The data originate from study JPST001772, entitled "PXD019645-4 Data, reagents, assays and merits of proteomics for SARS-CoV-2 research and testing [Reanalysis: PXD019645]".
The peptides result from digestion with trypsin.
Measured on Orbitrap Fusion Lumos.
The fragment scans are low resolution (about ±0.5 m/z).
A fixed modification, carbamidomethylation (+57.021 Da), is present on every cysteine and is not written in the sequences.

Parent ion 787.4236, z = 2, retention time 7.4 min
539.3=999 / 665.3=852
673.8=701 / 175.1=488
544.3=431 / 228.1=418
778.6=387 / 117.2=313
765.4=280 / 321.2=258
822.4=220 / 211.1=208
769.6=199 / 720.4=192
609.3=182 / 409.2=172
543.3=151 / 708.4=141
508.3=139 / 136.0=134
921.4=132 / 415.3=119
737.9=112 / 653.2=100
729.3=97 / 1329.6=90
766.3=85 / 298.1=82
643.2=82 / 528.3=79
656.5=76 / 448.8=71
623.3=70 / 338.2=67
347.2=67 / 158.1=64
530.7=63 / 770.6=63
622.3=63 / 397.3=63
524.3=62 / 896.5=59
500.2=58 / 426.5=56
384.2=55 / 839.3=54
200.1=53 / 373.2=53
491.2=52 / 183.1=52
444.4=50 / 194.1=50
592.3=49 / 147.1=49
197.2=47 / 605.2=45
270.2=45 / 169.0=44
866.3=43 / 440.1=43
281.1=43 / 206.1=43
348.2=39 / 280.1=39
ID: VQPGDRVNVTGIYR [very high]
Elemental formula: C68H112N22O21
Calculated monoisotopic mass: 1572.8372 Da
Matched intensity: 52%
Cleavages seen: 10 of 13
Observed mass: 1572.833 Da
Peak annotations:
136.0: imm. Y
158.1: y_1-NH3
175.1: y_1
200.1: a_2
211.1: b_2-NH3
228.1: b_2
321.2: y_2-NH3
338.2: y_2
491.2: y_4-NH3
508.3: y_4
539.3: y_9++
592.3: y_5-NH3
609.3: y_5
653.2: b_6
673.8: y_12++
708.4: y_6
737.9: y_13++
778.6: p-H2O++
822.4: y_7
866.3: b_8
921.4: y_8
1329.6: y_12-NH3